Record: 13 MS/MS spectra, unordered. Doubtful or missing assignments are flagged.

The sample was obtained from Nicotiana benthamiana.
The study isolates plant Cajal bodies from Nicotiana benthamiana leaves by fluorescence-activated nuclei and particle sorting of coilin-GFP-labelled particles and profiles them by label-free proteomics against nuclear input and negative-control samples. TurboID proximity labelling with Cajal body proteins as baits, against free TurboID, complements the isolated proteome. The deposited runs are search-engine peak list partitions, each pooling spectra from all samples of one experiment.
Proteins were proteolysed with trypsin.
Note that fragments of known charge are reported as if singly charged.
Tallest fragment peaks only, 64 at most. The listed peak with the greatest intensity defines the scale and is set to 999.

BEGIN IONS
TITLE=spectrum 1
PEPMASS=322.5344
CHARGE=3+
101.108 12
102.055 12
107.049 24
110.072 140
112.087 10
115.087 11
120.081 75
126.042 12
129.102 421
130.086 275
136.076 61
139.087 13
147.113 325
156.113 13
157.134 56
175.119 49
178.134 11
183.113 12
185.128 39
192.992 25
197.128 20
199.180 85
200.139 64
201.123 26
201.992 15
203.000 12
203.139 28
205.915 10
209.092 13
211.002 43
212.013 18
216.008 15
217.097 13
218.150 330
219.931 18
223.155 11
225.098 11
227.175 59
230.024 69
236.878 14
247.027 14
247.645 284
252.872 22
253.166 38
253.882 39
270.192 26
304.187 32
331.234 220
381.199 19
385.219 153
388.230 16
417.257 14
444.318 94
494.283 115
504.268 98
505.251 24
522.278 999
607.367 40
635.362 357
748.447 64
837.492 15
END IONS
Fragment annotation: 101.108 imm K, 110.072 imm H, 112.087 imm R-NH3, 129.102 y1-H2O, 130.086 y1-NH3, 147.113 y1, 157.134 int(LA-CO), 185.128 int(LA), 199.180 int(LL-CO), 200.139 y2-H2O, 201.123 y2-NH3, 218.150 y2, 227.175 int(LL), 253.166 b2-NH3, 270.192 b2, 331.234 y3, 385.219 b3, 444.318 y4, 494.283 a4, 504.268 b4-H2O, 505.251 b4-NH3, 522.278 b4, 607.367 a5, 635.362 b5, 748.447 b6
Sequences that fit:
  LRDHLLAK - 95%
Mods: none | Bond coverage: 6 of 7 | Order not shown by the fragments: L1-R2

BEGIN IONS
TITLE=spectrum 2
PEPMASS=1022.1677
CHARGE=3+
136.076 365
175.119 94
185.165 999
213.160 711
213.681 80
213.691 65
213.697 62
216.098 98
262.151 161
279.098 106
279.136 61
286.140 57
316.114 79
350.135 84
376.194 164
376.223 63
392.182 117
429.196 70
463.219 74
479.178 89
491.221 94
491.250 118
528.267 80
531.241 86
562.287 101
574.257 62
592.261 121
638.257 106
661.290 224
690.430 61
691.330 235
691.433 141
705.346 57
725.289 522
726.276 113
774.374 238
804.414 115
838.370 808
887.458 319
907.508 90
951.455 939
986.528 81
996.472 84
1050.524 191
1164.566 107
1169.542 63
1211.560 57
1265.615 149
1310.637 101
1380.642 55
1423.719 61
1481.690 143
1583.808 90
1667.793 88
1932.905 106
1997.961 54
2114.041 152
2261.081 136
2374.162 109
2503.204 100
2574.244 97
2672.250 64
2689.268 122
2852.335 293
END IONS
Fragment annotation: 136.076 imm Y, 175.119 y1, 185.165 a2, 213.160 b2, 216.098 int(SQ), 262.151 y2, 279.098 int(YD), 316.114 int(DAE), 350.135 int(YDA), 376.194 y3, 376.223 b3, 392.182 int(LYD), 429.196 int(DAEI), 463.219 int(LYDA), 479.178 int(YDAE), 491.221 y4, 491.250 b4, 562.287 b5, 574.257 y5-CH4SO, 638.257 y5, 661.290 y6-CH4SO, 691.330 b6, 725.289 y6, 774.374 y7-CH4SO, 804.414 b7, 838.370 y7, 887.458 y8-CH4SO, 951.455 y8, 986.528 y9-CH4SO, 1050.524 y9, 1164.566 y10, 1265.615 y11, 1380.642 y12, 1481.690 y13, 1583.808 b14, 1667.793 y15, 1932.905 y17, 1997.961 b18-NH3, 2114.041 b19, 2261.081 y20, 2374.162 y21, 2503.204 y22, 2852.335 y25
Sequences that fit:
  VLYDAEISQIHQSVTDTNVILSM(+15.99)DNSR - 99%
Mods: oxidation on M23 | Bond coverage: 21 of 26 | Protein match: Keratin, type II cytoskeletal 2 epidermal (KRT2, P35908) | Order not shown by the fragments: V1-L2, S8-I10, H11-Q12, S13-V14

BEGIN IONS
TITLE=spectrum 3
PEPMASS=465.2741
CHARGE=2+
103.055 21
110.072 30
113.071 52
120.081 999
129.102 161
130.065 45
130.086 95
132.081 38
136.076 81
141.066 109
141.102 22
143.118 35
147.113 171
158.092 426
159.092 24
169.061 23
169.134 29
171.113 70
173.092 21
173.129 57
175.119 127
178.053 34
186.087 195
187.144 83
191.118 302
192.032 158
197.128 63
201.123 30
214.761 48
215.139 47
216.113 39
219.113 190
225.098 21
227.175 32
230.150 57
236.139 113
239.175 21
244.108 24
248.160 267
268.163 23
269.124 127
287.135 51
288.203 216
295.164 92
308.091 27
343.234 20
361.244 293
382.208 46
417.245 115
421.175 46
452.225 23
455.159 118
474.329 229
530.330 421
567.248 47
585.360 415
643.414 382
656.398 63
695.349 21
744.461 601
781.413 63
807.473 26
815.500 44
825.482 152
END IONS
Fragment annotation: 158.092 a2, 169.061 b2-NH3, 175.119 y1, 186.087 b2, 269.124 b3-H2O, 287.135 b3, 288.203 y2, 382.208 b4-H2O, 417.245 y3, 530.330 y4, 643.414 y5, 744.461 y6, 815.500 y7
Sequences that fit:
  NATLIELR - 70%
  none of these - 30%

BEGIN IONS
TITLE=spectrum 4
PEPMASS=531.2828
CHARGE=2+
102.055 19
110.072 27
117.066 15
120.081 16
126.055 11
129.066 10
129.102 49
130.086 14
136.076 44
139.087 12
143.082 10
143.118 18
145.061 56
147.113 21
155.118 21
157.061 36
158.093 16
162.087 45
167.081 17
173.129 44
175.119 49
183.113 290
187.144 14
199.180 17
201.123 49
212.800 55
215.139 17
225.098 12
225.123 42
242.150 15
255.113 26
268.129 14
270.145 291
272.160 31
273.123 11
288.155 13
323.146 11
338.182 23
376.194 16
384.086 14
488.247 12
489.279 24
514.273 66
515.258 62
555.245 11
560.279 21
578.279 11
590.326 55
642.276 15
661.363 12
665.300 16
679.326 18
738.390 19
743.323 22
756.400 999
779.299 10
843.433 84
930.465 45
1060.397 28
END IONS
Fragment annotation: no ion series assigned
Sequences that fit: no confident match

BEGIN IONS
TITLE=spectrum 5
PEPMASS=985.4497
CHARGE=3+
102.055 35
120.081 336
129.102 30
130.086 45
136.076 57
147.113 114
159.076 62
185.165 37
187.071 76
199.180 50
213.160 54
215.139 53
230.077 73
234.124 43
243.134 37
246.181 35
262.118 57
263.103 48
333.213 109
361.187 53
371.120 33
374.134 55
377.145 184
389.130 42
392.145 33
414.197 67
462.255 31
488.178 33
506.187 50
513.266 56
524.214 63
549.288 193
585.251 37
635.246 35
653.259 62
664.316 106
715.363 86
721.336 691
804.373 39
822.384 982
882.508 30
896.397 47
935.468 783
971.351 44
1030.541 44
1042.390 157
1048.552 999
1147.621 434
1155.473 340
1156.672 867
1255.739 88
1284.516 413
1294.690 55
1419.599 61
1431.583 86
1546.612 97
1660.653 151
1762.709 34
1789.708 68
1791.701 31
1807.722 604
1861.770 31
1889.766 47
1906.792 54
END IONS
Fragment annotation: 102.055 imm E, 120.081 imm F, 129.102 y1-H2O, 130.086 y1-NH3, 147.113 y1, 159.076 a2, 185.165 int(VL-CO), 187.071 b2, 213.160 int(VL), 215.139 int(IT), 230.077 int(DN), 234.124 int(NF-CO), 243.134 int(LE), 246.181 y2, 262.118 int(NF), 263.103 int(FD), 333.213 y3, 361.187 int(NFV), 371.120 b4-H2O, 374.134 int(EFD-H2O), 377.145 int(FDN), 389.130 b4, 392.145 int(EFD), 462.255 y4, 506.187 int(EFDN), 524.214 int(FDNF), 549.288 y5, 664.316 y6, 721.336 y7, 804.373 y8-H2O, 822.384 y8, 935.468 y9, 971.351 b9, 1030.541 y10-H2O, 1042.390 b10, 1048.552 y10, 1147.621 y11, 1155.473 b11, 1284.516 b12, 1294.690 y12, 1431.583 b13, 1546.612 b14, 1660.653 b15, 1789.708 b16-H2O, 1807.722 b16, 1889.766 b17-NH3, 1906.792 b17
Sequences that fit:
  DASDPTHSC(+57.02)ALEFDNFVLITGDSESVK - 99%
Mods: carbamidomethylation on C9 | Bond coverage: 20 of 26 | Order not shown by the fragments: D1-A2, S3-D4, P5-C9

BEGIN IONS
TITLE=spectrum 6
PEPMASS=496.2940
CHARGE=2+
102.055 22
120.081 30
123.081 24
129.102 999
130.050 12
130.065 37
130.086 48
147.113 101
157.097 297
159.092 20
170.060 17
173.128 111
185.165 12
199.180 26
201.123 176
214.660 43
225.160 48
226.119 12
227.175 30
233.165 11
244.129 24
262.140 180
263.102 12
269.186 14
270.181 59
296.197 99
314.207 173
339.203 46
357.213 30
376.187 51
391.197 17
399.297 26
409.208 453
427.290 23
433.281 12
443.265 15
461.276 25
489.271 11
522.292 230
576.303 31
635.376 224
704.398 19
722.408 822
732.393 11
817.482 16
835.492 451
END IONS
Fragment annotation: 120.081 imm F, 129.102 a2, 130.086 y1-NH3, 147.113 y1, 157.097 b2, 173.128 int(IS-CO), 199.180 int(LI-CO), 201.123 int(IS), 227.175 int(LI), 244.129 y2-H2O, 262.140 y2, 263.102 int(FD), 270.181 b3, 296.197 int(ISL-H2O), 314.207 int(ISL), 339.203 b4-H2O, 357.213 b4, 376.187 int(IFD), 391.197 y3-H2O, 409.208 y3, 427.290 int(ISLI), 461.276 int(SLIF), 489.271 int(LIFD), 522.292 y4, 635.376 y5, 704.398 y6-H2O, 722.408 y6, 817.482 y7-H2O, 835.492 y7
Sequences that fit:
  GVISLIFDK - 98%
Mods: none | Bond coverage: 7 of 8 | Order not shown by the fragments: G1-V2

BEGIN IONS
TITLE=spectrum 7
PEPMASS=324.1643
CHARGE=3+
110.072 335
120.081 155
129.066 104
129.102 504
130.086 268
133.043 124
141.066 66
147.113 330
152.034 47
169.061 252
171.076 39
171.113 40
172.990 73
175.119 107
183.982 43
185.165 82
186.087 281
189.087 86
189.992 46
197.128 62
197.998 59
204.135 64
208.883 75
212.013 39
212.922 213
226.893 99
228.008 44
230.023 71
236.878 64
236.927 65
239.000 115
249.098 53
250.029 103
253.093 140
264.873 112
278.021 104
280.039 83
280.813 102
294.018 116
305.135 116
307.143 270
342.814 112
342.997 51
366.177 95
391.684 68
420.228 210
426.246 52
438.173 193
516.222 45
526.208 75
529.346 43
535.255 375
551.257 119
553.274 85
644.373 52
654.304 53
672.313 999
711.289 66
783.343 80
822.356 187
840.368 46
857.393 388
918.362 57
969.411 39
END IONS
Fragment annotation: 110.072 imm H, 129.102 y1-H2O, 130.086 y1-NH3, 133.043 imm C(cam), 147.113 y1, 171.113 b2, 186.087 int(GQ), 253.093 int(HD), 307.143 y2, 366.177 int(HDL), 391.684 y6-H2O++, 420.228 y3, 438.173 int(GQHD), 526.208 int(HDLC(+57.02)), 535.255 y4, 551.257 b5, 654.304 y5-H2O, 672.313 y5, 783.343 y6-NH3, 840.368 y7-NH3, 857.393 y7
Sequences that fit:
  LGQHDLC(+57.02)K - 99%
Mods: carbamidomethylation on C7 | Bond coverage: 7 of 7 | Order not shown by the fragments: none

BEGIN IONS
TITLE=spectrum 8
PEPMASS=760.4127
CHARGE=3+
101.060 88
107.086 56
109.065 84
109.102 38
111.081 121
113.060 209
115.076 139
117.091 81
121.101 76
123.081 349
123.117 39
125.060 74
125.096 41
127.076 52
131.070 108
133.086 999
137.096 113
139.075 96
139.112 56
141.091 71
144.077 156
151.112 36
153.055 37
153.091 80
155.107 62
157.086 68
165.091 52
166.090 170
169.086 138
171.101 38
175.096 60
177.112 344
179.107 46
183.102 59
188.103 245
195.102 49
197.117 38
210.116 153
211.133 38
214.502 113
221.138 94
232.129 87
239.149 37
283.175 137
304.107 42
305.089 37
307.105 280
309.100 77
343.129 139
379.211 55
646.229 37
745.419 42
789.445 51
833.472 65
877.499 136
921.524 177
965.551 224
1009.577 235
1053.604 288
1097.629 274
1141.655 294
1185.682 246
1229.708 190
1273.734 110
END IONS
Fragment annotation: no ion series assigned
Sequences that fit: not identified

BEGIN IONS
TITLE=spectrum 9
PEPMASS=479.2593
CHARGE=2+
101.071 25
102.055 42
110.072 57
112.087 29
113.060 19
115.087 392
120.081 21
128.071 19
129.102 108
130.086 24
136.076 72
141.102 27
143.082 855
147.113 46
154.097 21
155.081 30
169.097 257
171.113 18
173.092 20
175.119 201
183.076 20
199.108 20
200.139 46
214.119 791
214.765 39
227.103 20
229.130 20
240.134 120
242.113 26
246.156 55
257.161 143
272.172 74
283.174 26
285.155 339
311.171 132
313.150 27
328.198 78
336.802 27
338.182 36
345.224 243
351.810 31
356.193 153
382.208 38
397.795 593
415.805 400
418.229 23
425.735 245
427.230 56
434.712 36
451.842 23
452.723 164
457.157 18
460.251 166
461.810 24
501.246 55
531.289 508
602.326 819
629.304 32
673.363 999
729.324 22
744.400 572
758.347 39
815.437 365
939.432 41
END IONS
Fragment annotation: 112.087 imm R-NH3, 115.087 a2, 143.082 b2, 171.113 int(VA), 175.119 y1, 214.119 b3, 229.130 y2-NH3, 246.156 y2, 257.161 a4, 285.155 b4, 328.198 y3-NH3, 338.182 b5-H2O, 345.224 y3, 356.193 b5, 427.230 b6, 460.251 y4, 531.289 y5, 602.326 y6, 673.363 y7, 744.400 y8, 815.437 y9
Sequences that fit:
  AAAAAAADVAR - 99%
Mods: none | Bond coverage: 9 of 10 | Order not shown by the fragments: none

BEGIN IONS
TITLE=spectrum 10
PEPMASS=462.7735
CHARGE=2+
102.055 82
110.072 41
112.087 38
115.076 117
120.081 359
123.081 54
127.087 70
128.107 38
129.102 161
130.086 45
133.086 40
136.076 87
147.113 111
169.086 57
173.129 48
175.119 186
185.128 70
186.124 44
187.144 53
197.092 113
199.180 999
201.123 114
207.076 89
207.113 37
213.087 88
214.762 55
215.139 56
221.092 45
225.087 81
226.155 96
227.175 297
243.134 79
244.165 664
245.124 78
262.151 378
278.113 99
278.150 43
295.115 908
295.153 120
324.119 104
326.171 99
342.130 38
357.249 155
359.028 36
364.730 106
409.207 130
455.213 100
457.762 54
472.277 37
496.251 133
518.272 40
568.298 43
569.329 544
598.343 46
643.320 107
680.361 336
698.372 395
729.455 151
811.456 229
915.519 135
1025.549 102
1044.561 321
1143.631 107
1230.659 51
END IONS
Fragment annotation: 102.055 imm E, 129.102 y1-H2O, 130.086 y1-NH3, 147.113 y1, 199.180 a2, 226.155 y2-H2O, 227.175 b2, 244.165 y2, 324.119 int(EPD-H2O), 326.171 int(PDI), 342.130 int(EPD), 357.249 y3, 455.213 int(IEPD), 472.277 y4, 568.298 b5, 569.329 y5, 680.361 y6-H2O, 698.372 y6, 811.456 y7
Sequences that fit:
  IIEPDIPK - 99%
Mods: none | Bond coverage: 7 of 7 | Order not shown by the fragments: none

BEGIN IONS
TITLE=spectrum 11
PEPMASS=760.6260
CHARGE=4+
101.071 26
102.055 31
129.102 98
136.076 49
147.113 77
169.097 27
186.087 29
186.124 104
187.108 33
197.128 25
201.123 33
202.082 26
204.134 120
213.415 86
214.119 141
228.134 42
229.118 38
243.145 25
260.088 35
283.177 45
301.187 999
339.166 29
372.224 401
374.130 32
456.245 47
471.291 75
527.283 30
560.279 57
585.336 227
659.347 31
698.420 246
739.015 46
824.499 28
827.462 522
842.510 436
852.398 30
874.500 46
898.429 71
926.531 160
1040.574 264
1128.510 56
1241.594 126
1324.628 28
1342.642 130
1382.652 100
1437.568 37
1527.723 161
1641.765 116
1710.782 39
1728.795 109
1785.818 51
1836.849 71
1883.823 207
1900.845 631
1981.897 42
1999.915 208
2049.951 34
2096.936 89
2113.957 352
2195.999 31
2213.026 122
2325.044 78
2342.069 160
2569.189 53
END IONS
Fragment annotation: 101.071 imm Q, 102.055 imm E, 129.102 y1-H2O, 147.113 y1, 169.097 int(AP), 186.087 int(GQ), 186.124 y2-H2O, 187.108 y2-NH3, 201.123 int(VE-CO), 202.082 int(NS), 204.134 y2, 214.119 int(VN), 228.134 int(IN), 229.118 int(VE), 243.145 b2, 260.088 int(SGD), 283.177 y3-H2O, 301.187 y3, 372.224 y4, 374.130 int(NSGD), 456.245 int(NVEI), 471.291 y5, 585.336 y6, 698.420 y7, 827.462 y8, 926.531 y9, 1040.574 y10, 1128.510 b9, 1241.594 b10, 1324.628 b11-H2O, 1342.642 b11, 1527.723 b13, 1641.765 b14, 1710.782 b15-H2O, 1728.795 b15, 1785.818 b16, 1836.849 b17-CH4SO, 1883.823 b17-NH3, 1900.845 b17, 1981.897 b18-H2O, 1999.915 b18, 2049.951 b19-CH4SO, 2096.936 b19-NH3, 2113.957 b19, 2195.999 b20-NH3, 2213.026 b20, 2325.044 b21-NH3, 2342.069 b21, 2569.189 b23
Sequences that fit:
  KNHKEEM(+15.99)SQLTGQNSGDVNVEINVAPGK - 99%
Mods: oxidation on M7 | Bond coverage: 19 of 27 | Protein match: Keratin, type I cytoskeletal 9 (KRT9, P35527) | Order not shown by the fragments: K1-N2, H3-Q9, G12-Q13

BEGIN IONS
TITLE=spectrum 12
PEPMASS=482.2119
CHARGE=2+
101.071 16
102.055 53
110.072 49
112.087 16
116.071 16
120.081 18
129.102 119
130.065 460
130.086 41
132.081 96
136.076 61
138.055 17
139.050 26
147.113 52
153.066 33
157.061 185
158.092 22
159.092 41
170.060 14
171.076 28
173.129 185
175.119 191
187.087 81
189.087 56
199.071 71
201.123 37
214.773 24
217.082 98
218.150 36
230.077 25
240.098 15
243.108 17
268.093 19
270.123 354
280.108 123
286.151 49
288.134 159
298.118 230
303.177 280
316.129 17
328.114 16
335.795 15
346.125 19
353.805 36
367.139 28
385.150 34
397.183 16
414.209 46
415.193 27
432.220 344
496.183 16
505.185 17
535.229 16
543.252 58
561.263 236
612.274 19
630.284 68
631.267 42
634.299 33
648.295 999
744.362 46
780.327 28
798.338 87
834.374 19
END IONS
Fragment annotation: 101.071 imm Q, 102.055 a1, 112.087 imm R-NH3, 158.092 y1-NH3, 159.092 imm W, 175.119 y1, 189.087 int(SE-CO), 199.071 int(SE-H2O), 217.082 int(SE), 286.151 y2-NH3, 288.134 a2, 298.118 b2-H2O, 303.177 y2, 316.129 b2, 328.114 int(SEE-H2O), 346.125 int(SEE), 385.150 b3-H2O, 414.209 y3-H2O, 415.193 y3-NH3, 432.220 y3, 543.252 y4-H2O, 561.263 y4, 630.284 y5-H2O, 631.267 y5-NH3, 648.295 y5, 834.374 y6
Sequences that fit:
  EWSEEQR - 98%
Mods: none | Bond coverage: 6 of 6 | Order not shown by the fragments: none

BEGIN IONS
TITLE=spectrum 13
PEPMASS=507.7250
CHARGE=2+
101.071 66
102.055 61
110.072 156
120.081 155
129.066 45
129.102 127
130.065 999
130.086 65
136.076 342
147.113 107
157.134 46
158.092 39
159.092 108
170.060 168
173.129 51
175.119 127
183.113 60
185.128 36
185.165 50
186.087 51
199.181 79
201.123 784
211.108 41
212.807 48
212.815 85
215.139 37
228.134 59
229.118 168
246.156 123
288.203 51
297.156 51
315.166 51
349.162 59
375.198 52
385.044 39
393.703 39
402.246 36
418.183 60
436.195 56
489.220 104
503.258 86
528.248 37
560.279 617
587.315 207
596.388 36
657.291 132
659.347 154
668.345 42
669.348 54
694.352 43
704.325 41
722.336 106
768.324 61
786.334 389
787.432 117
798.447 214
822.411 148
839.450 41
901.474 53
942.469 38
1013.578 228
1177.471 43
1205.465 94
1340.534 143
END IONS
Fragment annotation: 102.055 imm E, 120.081 imm F, 129.102 y1-H2O, 130.086 y1-NH3, 147.113 y1, 201.123 a2, 211.108 b2-H2O, 229.118 b2, 528.248 y4, 657.291 y5, 722.336 y6-CH4SO, 768.324 y6-H2O, 786.334 y6
Sequences that fit:
  DLEEM(+15.99)FSK - 80%
  none of these - 20%